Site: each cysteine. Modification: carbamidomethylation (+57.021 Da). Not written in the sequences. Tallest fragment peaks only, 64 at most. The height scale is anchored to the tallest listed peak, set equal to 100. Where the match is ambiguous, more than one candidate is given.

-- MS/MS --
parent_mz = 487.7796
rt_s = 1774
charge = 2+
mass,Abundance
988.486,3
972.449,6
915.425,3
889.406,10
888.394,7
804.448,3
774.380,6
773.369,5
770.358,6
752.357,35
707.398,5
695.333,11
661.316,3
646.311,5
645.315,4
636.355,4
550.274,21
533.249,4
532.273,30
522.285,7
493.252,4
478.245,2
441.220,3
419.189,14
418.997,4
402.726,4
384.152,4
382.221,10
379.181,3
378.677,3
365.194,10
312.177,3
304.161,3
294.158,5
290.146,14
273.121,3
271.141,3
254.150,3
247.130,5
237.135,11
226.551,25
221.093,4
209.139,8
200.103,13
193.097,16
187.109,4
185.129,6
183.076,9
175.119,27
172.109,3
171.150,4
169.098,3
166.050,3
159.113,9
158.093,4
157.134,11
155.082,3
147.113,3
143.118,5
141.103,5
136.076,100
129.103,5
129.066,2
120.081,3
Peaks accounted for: 147.113 (y1 +K), 636.355 (y6), 707.398 (y7 +A), 804.448 (y8 +P), 402.726 (y8 2+), 129.103 (y1-H2O), 143.118 (a2)
Best hit: GIPAITTSSK
Estimated confidence: 0.90
Mods: none; Formula: C42H75N11O15; Calculated monoisotopic mass: 973.5444 Da; Error: +0.2 ppm; Intensity explained: 5%; Bond coverage: 4 of 9; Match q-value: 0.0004; Protein: NADP-dependent oxidoreductase domain-containing protein (FOMPIDRAFT_1024563, S8DZX5)

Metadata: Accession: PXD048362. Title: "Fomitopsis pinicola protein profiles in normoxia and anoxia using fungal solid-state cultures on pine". Organism of origin: Fomitopsis pinicola. Peptides were generated by digestion with trypsin. Spectra from Orbitrap Exploris 480.